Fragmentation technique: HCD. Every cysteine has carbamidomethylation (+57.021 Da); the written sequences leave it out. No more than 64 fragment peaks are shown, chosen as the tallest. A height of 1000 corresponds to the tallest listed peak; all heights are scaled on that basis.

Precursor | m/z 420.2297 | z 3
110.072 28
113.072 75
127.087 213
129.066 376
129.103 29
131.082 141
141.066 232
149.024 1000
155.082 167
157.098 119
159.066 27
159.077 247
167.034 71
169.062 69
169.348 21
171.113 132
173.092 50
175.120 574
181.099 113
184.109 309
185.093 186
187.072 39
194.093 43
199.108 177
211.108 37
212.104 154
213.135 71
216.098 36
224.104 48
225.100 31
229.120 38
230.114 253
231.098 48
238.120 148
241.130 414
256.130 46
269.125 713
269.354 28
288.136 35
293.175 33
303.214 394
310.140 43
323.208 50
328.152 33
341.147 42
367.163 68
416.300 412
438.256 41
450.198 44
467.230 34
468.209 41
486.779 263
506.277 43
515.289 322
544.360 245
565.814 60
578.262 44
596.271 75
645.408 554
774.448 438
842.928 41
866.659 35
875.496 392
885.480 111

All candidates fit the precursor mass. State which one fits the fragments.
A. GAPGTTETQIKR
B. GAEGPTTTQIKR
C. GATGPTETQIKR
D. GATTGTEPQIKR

Choice C, GATGPTETQIKR. Matches (b and y ions) = 11 for A, 8 for B, 14 for C and 8 for D.

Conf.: 99%
Identified fragments: 127.087 is internal GP-28, 129.066 is b2, 131.082 is internal TG-28, 141.066 is internal TG-18, 155.082 is internal GP, 159.077 is internal TG, 171.113 is internal PT-28, 173.092 is internal AT, 175.120 is y1, 181.099 is internal PT-18, 199.108 is internal PT, 212.104 is b3-18, 230.114 is b3, 231.098 is internal TE, 238.120 is internal TGP-18, 256.130 is internal TGP, 269.125 is b4-18, 303.214 is y2, 310.140 is internal PTE-18, 323.208 is y5(2+), 328.152 is internal PTE, 416.300 is y3, 438.256 is y7(2+), 467.230 is b6-18, 486.779 is y8(2+), 515.289 is y9(2+), 544.360 is y4, 565.814 is y10(2+), 596.271 is b7-18, 645.408 is y5, 774.448 is y6, 875.496 is y7